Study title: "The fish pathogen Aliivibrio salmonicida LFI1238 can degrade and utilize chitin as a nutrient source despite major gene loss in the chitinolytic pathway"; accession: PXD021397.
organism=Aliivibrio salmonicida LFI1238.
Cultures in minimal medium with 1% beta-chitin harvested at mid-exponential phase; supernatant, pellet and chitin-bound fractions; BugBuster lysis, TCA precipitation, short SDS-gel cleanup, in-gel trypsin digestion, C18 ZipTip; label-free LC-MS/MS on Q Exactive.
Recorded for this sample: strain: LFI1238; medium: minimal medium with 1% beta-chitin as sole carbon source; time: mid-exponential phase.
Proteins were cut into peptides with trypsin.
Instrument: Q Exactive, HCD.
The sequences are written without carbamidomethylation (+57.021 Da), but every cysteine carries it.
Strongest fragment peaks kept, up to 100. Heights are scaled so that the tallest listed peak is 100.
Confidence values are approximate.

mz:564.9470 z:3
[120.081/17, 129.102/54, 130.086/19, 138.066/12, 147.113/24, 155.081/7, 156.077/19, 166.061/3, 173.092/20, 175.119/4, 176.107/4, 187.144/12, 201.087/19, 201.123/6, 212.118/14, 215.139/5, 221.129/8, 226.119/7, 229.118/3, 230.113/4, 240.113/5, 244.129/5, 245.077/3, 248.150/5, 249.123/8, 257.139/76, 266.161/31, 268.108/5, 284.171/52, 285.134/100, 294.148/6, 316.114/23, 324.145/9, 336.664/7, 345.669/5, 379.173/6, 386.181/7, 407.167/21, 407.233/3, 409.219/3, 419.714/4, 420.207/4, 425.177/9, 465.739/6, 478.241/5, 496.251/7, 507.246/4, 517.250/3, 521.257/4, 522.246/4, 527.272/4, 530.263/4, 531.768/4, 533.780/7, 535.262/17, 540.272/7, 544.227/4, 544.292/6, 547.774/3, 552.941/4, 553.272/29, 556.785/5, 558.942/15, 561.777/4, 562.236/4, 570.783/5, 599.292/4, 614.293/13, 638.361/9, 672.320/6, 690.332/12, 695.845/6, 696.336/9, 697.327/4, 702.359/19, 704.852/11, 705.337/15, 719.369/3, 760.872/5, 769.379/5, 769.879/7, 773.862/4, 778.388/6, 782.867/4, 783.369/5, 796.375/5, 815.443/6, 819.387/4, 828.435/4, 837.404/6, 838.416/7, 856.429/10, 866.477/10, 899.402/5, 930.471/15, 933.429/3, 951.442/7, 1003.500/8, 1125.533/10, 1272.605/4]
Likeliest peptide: HFTLDKNFHGPDHK 0.99
PTMs: none; Error: +1.4 ppm; Matched intensity: 67%; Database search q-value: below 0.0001; Protein match: Sialic acid synthase NeuB (neuB, B6EHB9); Residues: 230-243; Observed mass: 1691.819 Da
Ion assignments: 120.081 [immonium F], 129.102 [y1-18], 130.086 [y1-17], 147.113 [y1], 155.081 [int GP], 187.144 [int TL-28], 201.123 [int LD-28], 215.139 [int TL], 221.129 [int FT-28], 229.118 [int LD], 240.113 [y4-17(2+)], 244.129 [int DK], 249.123 [int FT], 257.139 [a2], 266.161 [y2-18], 284.171 [y2], 285.134 [b2], 336.664 [y6-18(2+)], 345.669 [y6(2+)], 386.181 [b3], 407.167 [int HGPD], 419.714 [b7-18(2+)], 420.207 [b7-17(2+)], 478.241 [y4-18], 496.251 [y4], 527.272 [int KNFH], 535.262 [y5-18], 540.272 [y9(2+)], 553.272 [y5], 558.942 [p-18(3+)], 561.777 [b9-18(2+)], 570.783 [b9(2+)], 599.292 [b10(2+)], 614.293 [b5], 672.320 [y6-18], 690.332 [y6], 695.845 [y12-18(2+)], 704.852 [y12(2+)], 705.337 [b12(2+)], 769.379 [y13-18(2+)], 769.879 [y13-17(2+)], 773.862 [b13(2+)], 778.388 [y13(2+)], 819.387 [y7-18], 828.435 [a7], 837.404 [y7], 838.416 [b7-18], 856.429 [b7], 933.429 [y8-18], 951.442 [y8], 1003.500 [b8]